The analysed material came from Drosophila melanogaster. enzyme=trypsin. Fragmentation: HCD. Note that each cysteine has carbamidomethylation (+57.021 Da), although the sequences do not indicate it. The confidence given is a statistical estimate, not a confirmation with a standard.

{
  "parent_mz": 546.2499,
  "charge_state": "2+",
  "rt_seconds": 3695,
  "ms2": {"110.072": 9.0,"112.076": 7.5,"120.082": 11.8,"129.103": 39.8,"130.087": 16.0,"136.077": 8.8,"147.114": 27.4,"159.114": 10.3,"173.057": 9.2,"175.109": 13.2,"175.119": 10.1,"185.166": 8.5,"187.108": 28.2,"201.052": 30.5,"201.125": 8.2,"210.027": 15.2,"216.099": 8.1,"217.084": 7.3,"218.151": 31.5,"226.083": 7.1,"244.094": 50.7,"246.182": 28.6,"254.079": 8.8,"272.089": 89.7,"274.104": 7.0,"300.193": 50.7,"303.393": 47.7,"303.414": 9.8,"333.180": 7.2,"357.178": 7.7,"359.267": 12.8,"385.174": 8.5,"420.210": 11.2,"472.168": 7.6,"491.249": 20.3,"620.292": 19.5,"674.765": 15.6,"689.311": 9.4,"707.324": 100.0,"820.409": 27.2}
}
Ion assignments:
147.11  y1 +K
218.15  y2 +A
333.18  y3 +D
420.21  y4 +S
491.25  y5 +A
620.29  y6 +E
707.32  y7 +S
820.41  y8 +I
201.05  b2 +[Formyl]-DG
272.09  b3 +A
385.17  b4 +I
129.10  y1-H2O
130.09  y1-NH3
201.13  y2-NH3
689.31  y7-H2O
254.08  b3-H2O
173.06  a2
244.09  a3
357.18  a4
217.08  int(SE)
274.10  int(ASD)
Possible peptides:
1. [Formyl]-DGAISEASDAK: 85%
2. anything else: 15%
PTMs: formylation on the N-terminus
Theoretical neutral mass: 1090.4778 Da
Precursor error: +6.8 ppm
Explained intensity: 63%
Protein: ATP synthase subunit alpha, mitochondrial (blw, P35381)
Taxon: Drosophila melanogaster
Order not shown by the fragments: D1-G2